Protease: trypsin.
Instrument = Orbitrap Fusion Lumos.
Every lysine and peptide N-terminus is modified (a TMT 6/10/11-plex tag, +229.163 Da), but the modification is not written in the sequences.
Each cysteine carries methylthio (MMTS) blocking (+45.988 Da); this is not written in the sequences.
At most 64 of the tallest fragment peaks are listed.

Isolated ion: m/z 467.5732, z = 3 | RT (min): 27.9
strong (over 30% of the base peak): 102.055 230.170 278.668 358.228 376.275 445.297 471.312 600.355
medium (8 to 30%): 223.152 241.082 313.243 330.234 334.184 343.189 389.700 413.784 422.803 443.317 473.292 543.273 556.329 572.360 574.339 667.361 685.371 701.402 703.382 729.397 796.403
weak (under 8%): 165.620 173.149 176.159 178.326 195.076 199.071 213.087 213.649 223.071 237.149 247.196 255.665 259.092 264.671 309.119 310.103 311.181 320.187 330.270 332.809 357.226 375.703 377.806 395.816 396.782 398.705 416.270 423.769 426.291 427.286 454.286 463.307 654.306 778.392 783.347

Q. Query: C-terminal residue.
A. K = lysine.

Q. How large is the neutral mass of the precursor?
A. With 1.00728 as the proton mass, (m/z − 1.00728) × 3 = 1399.698 Da.

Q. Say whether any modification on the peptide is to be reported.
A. Yes, it bears phosphorylation on S6.

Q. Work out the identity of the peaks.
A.
- y1 +K, 376.275
- y2 +S(+79.97), 543.273
- b1 +Q, 358.228
- b2 +L, 471.312
- b3 +E, 600.355
- b4 +E, 729.397
- y2-H3PO4, 445.297
- y2-H3PO4++, 223.152
- y3-H3PO4, 574.339
- y3-H2O, 654.306
- y4-H3PO4, 703.382
- y4-H2O, 783.347
- b2-NH3, 454.286
- a1, 330.234
- a2, 443.317
- a3, 572.360
- a4, 701.402
- int. EE-H2O, 241.082
- int. EE, 259.092
- E immonium, 102.055
- cleaved tag, 230.170

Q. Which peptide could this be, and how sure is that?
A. QLEEES(+79.97)K (high)

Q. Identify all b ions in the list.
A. b1, b2, b3 and b4.

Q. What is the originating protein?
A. Myosin-4 (Myh4, Q5SX39), residues 1322 to 1328; number of other genes with the same peptide: 1.

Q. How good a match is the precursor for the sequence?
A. -1.7 ppm, based on a calculated m/z of 467.5740.